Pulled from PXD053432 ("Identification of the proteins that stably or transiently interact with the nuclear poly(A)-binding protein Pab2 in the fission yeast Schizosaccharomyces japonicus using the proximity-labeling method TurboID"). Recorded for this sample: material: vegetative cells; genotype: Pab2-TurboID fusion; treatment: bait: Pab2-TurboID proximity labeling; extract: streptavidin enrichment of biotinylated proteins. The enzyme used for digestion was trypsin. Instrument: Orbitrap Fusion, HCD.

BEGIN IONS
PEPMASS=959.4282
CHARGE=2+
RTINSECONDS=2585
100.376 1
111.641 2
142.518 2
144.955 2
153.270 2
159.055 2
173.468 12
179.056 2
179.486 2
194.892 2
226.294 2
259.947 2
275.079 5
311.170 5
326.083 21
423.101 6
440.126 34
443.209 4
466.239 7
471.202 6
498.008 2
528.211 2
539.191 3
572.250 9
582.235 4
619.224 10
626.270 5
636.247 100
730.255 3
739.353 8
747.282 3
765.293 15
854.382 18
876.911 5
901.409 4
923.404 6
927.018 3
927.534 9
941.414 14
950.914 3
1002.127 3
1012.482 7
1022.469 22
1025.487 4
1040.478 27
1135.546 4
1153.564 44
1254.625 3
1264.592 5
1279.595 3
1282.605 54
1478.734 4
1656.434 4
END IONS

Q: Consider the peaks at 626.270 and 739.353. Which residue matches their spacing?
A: Difference 113.083, in line with leucine or isoleucine (L/I) (residue mass 113.084).

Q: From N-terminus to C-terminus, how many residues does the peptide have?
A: Residue count: 17.

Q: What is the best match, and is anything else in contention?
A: GSIHAC(+57.02)LDSVIEPVNC(+57.02)M(+15.99), probability 0.99

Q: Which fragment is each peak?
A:
275.079 → int(NC(+57.02))
311.170 → int(PVN)
326.083 → y2
423.101 → y3-NH3
440.126 → y3
466.239 → b5
471.202 → int(PVNC(+57.02))
539.191 → y4
572.250 → y5-CH4SO
619.224 → y5-NH3
626.270 → b6
636.247 → y5
739.353 → b7
747.282 → y6-H2O
765.293 → y6
854.382 → b8
876.911 → b16^2
923.404 → b9-H2O
941.414 → b9
950.914 → parent-NH3^2
1012.482 → a10
1022.469 → b10-H2O
1040.478 → b10
1135.546 → b11-H2O
1153.564 → b11
1264.592 → b12-H2O
1282.605 → b12
1478.734 → b14

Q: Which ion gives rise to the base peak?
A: The ion y5 accounts for m/z 636.247: the last 5 residues (PVNCM), charge 1+.

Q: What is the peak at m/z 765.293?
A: The annotation at m/z 765.293 is y6, which stands for the last 6 residues (EPVNCM), charge 1+.

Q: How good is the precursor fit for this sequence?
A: Calc. m/z 959.4288, error -0.6 ppm.

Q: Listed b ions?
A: b5, b6, b7, b8, b9, b10, b11, b12, b14 and b16.